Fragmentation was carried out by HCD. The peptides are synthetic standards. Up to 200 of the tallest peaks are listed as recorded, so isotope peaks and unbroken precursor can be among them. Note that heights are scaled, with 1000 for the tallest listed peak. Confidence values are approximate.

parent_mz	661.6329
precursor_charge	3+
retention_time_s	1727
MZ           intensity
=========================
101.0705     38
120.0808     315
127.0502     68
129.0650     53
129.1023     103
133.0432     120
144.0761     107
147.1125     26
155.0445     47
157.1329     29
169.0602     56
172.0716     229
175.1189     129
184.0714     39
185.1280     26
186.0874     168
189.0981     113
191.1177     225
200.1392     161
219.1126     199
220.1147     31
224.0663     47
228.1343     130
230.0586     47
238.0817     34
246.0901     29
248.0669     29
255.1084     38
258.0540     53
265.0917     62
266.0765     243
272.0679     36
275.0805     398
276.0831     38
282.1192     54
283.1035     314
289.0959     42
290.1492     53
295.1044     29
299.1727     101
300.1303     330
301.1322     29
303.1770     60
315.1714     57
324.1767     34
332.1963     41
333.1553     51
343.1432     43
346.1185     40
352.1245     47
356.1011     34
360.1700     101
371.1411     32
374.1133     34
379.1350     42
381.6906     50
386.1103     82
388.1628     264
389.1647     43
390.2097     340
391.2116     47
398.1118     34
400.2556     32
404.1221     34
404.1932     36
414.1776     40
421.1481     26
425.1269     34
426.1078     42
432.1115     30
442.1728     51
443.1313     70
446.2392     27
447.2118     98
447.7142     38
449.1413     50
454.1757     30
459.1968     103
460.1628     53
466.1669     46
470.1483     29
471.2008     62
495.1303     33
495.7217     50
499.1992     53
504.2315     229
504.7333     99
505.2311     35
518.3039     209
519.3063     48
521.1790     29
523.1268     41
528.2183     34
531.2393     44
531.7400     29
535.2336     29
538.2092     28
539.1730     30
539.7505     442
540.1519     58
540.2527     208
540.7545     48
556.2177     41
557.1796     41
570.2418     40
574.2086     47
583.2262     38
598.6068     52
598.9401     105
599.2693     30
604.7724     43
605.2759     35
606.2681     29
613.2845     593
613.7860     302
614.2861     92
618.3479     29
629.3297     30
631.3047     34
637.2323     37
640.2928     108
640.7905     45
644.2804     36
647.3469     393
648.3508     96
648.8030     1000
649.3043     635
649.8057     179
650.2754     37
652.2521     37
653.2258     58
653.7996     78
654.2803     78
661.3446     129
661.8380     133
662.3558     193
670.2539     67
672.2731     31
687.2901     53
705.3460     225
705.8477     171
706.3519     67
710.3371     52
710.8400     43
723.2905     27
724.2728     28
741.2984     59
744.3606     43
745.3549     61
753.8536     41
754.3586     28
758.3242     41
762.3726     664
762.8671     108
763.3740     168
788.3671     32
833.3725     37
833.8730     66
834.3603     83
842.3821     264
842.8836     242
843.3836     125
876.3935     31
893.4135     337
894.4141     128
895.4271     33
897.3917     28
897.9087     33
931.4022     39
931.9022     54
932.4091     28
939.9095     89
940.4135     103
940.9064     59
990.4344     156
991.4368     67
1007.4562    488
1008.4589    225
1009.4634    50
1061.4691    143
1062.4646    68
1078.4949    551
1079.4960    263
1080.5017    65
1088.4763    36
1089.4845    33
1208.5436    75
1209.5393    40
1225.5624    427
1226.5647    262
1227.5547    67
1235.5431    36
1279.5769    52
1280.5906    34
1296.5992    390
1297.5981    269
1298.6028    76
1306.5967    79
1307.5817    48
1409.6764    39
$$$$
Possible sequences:
1. NGQC[Carbamidomethyl]NIAFANMDEKSQR, probability 0.99
Modified residues: carbamidomethylation on C4; Chemical formula: C79H127N27O29S2; Monoisotopic mass: 1981.8734 Da; Bond coverage: 15 of 16; Residues whose order the peaks leave open: N1-G2
Annotation: 648.8030 y11²⁺, 762.3726 y6, 649.3043 y11²⁺ M+1, 613.2845 y10²⁺, 1078.4949 y9, 1007.4562 y8, 539.7505 y9²⁺, 1225.5624 y10, 275.0805 int. C[Carbamidomethyl]N, 647.3469 y5, 1296.5992 y11, 390.2097 y3, 893.4135 y7, 300.1303 b3, 120.0808 imm F, 283.1035 b3-NH3, 613.7860 y10²⁺ M+1, 1297.5981 y11 M+1, 388.1628 int. C[Carbamidomethyl]NI, 842.3821 y14²⁺, 1079.4960 y9 M+1, 1226.5647 y10 M+1, 842.8836 y14²⁺ M+1, 172.0716 b2, 504.2315 y8²⁺, 705.3460 y12²⁺, 1008.4589 y8 M+1, 191.1177 int. AF-CO, 518.3039 y4, 540.2527 y9²⁺ M+1, 219.1126 int. AF, 649.8057 y11²⁺ M+2, 705.8477 y12²⁺ M+1, 186.0874 int. GQ, 763.3740 y6 M+1, 200.1392 int. NI-CO, 990.4344 y8-NH3, 1061.4691 y9-NH3, 228.1343 int. NI, 175.1189 y1, 894.4141 y7 M+1, 843.3836 y14²⁺ M+2, 133.0432 imm C(cam), 640.2928 y11-NH3²⁺, 144.0761 a2, 299.1727 int. NIA, 504.7333 y8²⁺ M+1, 447.2118 y7²⁺, 648.3508 y5 M+1, 614.2861 y10²⁺ M+2, 1298.6028 y11 M+2, 1208.5436 y10-NH3, 443.1313 b4-NH3, 1062.4646 y9-NH3 M+1, 706.3519 y12²⁺ M+2, 991.4368 y8-NH3 M+1, 833.8730 y14-NH3²⁺, 1080.5017 y9 M+2, 303.1770 y2, 741.2984 b7-NH3, 315.1714 y5-H2O²⁺, 282.1192 b3-H2O, 687.2901 b6, 290.1492 int. AFA, 460.1628 b4, 1279.5769 y11-NH3, 333.1553 int. FAN, 1009.4634 y8 M+2, 495.7217 y8-NH3²⁺, 381.6906 y6²⁺, 540.7545 y9²⁺ M+2, 519.3063 y4 M+1, 574.2086 b5, 391.2116 y3 M+1, 155.0445 b2-NH3, 640.7905 y11-NH3²⁺ M+1, 531.2393 y9-NH3²⁺, 389.1647 int. C[Carbamidomethyl]NI M+1, 604.7724 y10-NH3²⁺, 744.3606 y6-H2O, 289.0959 int. QC[Carbamidomethyl], 758.3242 b7, 753.8536 y13-NH3²⁺, 557.1796 b5-NH3, 332.1963 int. IAF, 1209.5393 y10-NH3 M+1, 346.1185 int. GQC[Carbamidomethyl], 1409.6764 y12, 447.7142 y7²⁺ M+1, 101.0705 imm Q, 276.0831 int. C[Carbamidomethyl]N M+1, 833.3725 y14-H2O²⁺, 404.1932 int. AFAN, 505.2311 y8²⁺ M+2, 605.2759 y10-NH3²⁺ M+1, 1280.5906 y11-NH3 M+1, 324.1767 y5²⁺, 220.1147 int. AF M+1, 876.3935 y7-NH3, 629.3297 y5-H2O, 301.1322 b3 M+1, 157.1329 int. IA-CO, 531.7400 y9-NH3²⁺ M+1, 246.0901 int. NM, 754.3586 y13-NH3²⁺ M+1, 446.2392 int. NIAF, 185.1280 int. IA